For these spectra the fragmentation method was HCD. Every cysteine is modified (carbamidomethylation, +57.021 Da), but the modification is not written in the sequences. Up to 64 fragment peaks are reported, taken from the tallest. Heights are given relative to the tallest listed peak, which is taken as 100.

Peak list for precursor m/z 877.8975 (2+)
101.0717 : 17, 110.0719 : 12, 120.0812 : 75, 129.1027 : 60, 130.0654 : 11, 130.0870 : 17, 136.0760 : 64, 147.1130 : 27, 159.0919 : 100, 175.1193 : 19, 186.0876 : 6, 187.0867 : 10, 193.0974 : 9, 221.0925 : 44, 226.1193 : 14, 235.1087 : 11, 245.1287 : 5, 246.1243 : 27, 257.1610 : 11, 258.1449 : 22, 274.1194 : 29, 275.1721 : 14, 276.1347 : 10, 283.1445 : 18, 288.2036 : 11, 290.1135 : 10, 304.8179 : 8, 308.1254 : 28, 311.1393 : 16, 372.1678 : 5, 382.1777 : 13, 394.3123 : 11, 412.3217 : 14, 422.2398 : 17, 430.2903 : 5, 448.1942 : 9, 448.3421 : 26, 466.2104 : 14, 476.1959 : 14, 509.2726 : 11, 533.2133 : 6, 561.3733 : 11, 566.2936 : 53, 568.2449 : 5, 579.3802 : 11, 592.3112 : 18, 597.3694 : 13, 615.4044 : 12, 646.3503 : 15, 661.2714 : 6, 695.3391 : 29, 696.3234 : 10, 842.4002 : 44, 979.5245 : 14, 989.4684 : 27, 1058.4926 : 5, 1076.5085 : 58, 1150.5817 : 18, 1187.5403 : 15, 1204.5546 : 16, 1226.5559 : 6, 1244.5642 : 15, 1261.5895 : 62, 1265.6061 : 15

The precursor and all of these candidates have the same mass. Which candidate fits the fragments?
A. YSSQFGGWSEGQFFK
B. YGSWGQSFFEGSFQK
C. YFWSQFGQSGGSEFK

YGSWGQSFFEGSFQK, listed as B. Tally of matched b and y ions: 2 for A, 13 for B and 2 for C.

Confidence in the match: 99%
Peak annotations: 159.0919 immonium W, 120.0812 immonium F, 136.0760 immonium Y, 1261.5895 y11, 129.1027 y1-H2O, 1076.5085 y9, 566.2936 y5, 842.4002 y7, 221.0925 b2, 695.3391 y6, 274.1194 int(SW), 308.1254 b3, 989.4684 y8, 147.1130 y1, 246.1243 int(SW-CO), 258.1449 y2-NH3, 130.0870 y1-NH3, 422.2398 y3, 101.0717 immonium Q, 1204.5546 y10, 1244.5642 y11-NH3, 1187.5403 y10-NH3, 476.1959 b4-H2O, 275.1721 y2, 382.1777 int(SFF), 257.1610 y2-H2O, 235.1087 int(SF), 509.2726 y4, 290.1135 b3-H2O, 276.1347 int(FQ), 193.0974 a2, 186.0876 int(GQ), 533.2133 b5-H2O, 661.2714 b6-H2O, 372.1678 int(WGQ), 1058.4926 y9-H2O